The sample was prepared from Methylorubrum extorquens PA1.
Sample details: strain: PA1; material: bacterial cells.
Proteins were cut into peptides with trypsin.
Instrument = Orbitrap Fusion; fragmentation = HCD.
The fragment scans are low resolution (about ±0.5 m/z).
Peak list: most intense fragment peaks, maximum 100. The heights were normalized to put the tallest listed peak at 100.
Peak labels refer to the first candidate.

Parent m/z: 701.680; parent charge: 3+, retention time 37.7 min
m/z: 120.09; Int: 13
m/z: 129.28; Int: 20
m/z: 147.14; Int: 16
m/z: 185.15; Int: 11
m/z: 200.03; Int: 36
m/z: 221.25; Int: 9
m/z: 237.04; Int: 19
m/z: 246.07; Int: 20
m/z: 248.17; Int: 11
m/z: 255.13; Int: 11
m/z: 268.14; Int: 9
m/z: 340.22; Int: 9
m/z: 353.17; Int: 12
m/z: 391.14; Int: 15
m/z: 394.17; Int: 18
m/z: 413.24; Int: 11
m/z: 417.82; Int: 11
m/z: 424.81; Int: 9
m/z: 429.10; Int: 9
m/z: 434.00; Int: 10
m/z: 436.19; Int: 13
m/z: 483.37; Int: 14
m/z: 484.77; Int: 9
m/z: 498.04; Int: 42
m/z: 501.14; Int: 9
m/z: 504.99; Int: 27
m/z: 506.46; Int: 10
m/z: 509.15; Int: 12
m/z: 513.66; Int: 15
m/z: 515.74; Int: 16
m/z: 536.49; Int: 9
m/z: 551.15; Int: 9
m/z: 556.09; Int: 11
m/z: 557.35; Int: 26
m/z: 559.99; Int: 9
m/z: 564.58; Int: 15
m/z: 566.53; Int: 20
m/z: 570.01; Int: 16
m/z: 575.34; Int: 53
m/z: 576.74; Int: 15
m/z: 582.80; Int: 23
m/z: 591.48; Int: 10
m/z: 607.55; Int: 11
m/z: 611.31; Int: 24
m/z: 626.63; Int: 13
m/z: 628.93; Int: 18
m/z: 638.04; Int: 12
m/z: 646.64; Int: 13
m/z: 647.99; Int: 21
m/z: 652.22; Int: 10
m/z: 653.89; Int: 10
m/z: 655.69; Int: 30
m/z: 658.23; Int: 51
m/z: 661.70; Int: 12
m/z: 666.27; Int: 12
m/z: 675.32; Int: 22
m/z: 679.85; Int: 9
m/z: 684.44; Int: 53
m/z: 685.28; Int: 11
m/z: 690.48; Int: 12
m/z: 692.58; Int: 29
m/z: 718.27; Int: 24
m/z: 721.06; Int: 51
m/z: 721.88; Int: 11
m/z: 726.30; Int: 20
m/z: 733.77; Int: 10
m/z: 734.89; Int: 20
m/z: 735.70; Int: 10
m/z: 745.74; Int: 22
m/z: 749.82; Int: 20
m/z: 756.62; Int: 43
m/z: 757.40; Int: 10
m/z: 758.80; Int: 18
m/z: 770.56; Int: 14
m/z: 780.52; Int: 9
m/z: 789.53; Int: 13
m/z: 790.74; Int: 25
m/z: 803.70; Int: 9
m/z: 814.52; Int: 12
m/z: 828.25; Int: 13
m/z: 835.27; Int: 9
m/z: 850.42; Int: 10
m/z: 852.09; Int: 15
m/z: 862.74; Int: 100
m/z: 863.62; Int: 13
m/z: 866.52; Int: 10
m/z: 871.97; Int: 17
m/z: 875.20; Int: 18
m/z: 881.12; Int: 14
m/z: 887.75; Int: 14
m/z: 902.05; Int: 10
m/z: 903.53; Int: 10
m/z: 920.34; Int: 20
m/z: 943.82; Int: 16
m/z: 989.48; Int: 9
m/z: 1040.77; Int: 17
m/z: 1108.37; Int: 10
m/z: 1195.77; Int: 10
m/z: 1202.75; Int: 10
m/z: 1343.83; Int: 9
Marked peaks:
  498.04 y4+
  611.31 y5+
  726.30 y6+
  1343.83 y12+
  721.06 y13++
  756.62 y14++
  862.74 y16++
  575.34 y16+++
  515.74 b10++
  852.09 b16++
  237.04 a2+
Candidates: {"TYDPDAPGGRPLHDLPPER": "99%"}
Modifications: none; Theoretical neutral mass: 2102.0181 Da; Intensity explained: 23%; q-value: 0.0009; Species: Methylorubrum extorquens